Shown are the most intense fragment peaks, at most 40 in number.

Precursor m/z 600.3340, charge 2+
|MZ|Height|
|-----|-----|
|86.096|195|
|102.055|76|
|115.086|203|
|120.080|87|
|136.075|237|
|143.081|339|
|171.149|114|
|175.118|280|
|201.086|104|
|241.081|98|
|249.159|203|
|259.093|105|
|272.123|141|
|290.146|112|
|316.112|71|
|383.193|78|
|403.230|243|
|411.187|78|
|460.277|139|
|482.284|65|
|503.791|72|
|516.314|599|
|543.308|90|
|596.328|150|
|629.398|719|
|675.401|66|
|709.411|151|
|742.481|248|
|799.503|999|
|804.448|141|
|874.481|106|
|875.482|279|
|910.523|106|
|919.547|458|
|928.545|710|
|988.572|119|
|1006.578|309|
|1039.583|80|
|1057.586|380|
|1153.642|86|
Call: AAEEGLLLLDR
Confidence: confident
Mods: none | Monoisotopic mass: 1198.6558 Da | Intensity explained: 66% | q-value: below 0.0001 | From protein: FUSE-binding protein 2 / KH-type splicing regulatory protein (FUBP2, A0A125YI48) | Protein positions: 598-608 | Protein's organism: Toxoplasma gondii | Neutral mass: 1198.653 Da | Order not fixed by the main ion series: none
Peaks accounted for: immonium L/I 86.10 | immonium E 102.06 | a2 115.09 | b2 143.08 | y1 175.12 | internal AE 201.09 | internal EE-H2O 241.08 | internal EE 259.09 | b3 272.12 | y2 290.15 | internal EEG 316.11 | y3 403.23 | y4 516.31 | y5 629.40 | y6 742.48 | y7 799.50 | b9 910.52 | y8 928.55 | y9-H2O 1039.58 | y9 1057.59

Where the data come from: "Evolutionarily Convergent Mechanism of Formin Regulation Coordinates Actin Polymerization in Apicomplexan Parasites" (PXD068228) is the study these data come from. The sample is from Toxoplasma gondii ME49. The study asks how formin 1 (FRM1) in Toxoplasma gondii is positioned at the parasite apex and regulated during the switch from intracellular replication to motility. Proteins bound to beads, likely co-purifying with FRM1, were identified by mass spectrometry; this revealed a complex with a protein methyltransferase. Conditions of this sample: strain: ME49; extract: in-gel tryptic digest. The protein sample was treated with trypsin for digestion. Instrument of acquisition: Orbitrap Eclipse.